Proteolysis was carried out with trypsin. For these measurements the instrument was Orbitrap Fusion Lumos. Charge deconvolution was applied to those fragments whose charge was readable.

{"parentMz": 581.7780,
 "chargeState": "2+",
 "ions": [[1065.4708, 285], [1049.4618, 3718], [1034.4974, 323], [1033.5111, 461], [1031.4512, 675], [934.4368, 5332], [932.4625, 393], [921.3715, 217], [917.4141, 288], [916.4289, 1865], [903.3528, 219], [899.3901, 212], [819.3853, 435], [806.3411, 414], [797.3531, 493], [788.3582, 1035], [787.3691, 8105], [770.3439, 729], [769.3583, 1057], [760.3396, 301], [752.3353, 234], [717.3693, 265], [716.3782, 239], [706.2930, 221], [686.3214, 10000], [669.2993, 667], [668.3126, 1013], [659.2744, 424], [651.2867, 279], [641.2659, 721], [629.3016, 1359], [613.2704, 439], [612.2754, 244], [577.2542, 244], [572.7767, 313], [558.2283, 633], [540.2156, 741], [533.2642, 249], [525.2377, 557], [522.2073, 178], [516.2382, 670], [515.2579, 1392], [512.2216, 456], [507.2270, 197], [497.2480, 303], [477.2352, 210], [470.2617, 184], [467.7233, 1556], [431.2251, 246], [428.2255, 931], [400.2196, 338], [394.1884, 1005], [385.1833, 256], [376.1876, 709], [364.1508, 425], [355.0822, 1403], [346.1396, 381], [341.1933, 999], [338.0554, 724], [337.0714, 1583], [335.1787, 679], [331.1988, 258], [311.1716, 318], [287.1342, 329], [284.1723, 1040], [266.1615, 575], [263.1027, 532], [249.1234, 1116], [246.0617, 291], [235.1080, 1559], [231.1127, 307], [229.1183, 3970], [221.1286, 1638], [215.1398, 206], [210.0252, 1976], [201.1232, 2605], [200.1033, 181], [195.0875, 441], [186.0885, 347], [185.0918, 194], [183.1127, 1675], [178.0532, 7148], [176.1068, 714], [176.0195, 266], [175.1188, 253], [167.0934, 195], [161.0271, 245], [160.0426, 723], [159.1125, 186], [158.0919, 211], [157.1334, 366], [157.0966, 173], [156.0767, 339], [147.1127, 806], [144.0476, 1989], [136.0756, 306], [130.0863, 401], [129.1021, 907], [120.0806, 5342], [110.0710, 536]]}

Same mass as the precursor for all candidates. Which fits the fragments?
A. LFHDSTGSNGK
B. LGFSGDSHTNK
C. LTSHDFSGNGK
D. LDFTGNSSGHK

Best fit: D
b and y ions matched to peaks: 3 for A, 4 for B, 5 for C and 16 for D.

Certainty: confident
Fragment assignments:
* 686.3214 = y7
* 787.3691 = y8
* 120.0806 = imm. F
* 934.4368 = y9
* 229.1183 = b2
* 1049.4618 = y10
* 201.1232 = a2
* 916.4289 = y9-H2O
* 221.1286 = FT-CO internal
* 235.1080 = DF-CO internal
* 467.7233 = y9++
* 515.2579 = y5
* 629.3016 = y6
* 249.1234 = FT internal
* 769.3583 = y8-H2O
* 284.1723 = y2
* 668.3126 = y7-H2O
* 394.1884 = y8++
* 341.1933 = y3
* 428.2255 = y4
* 129.1021 = y1-H2O
* 147.1127 = y1
* 770.3439 = y8-NH3
* 376.1876 = b3
* 1031.4512 = y10-H2O
* 669.2993 = y7-NH3
* 266.1615 = y2-H2O
* 525.2377 = y10++
* 110.0710 = imm. H
* 263.1027 = DF internal
* 195.0875 = GH internal
* 364.1508 = DFT internal
* 130.0863 = y1-NH3
* 346.1396 = DFT-H2O internal
* 572.7767 = prec-H2O++
* 231.1127 = FT-H2O internal
* 497.2480 = y5-H2O
* 917.4141 = y9-NH3
* 385.1833 = y8-H2O++
* 612.2754 = y6-NH3
* 477.2352 = b4
* 167.0934 = GH-CO internal